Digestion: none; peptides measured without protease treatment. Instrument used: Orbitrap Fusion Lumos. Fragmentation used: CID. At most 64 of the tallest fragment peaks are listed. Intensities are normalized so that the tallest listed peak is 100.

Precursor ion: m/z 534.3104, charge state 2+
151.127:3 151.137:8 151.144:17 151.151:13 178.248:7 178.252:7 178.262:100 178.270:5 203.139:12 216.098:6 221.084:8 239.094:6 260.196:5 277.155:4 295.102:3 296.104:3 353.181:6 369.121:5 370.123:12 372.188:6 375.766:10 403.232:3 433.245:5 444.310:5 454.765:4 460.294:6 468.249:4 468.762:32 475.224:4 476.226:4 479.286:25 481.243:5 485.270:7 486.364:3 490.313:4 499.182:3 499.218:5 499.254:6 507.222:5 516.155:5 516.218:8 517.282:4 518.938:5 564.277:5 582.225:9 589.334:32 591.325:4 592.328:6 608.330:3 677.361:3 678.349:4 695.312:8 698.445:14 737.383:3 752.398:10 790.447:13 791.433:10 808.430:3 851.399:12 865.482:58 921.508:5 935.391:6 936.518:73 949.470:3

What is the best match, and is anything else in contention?
KIFAEYIAI (very high)

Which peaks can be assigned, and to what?
203.139: y2, 433.245: b7(2+), 460.294: b4, 468.762: b8(2+), 479.286: y4, 589.334: b5, 608.330: y5, 752.398: b6, 808.430: y7-18, 865.482: b7, 921.508: y8-18, 936.518: b8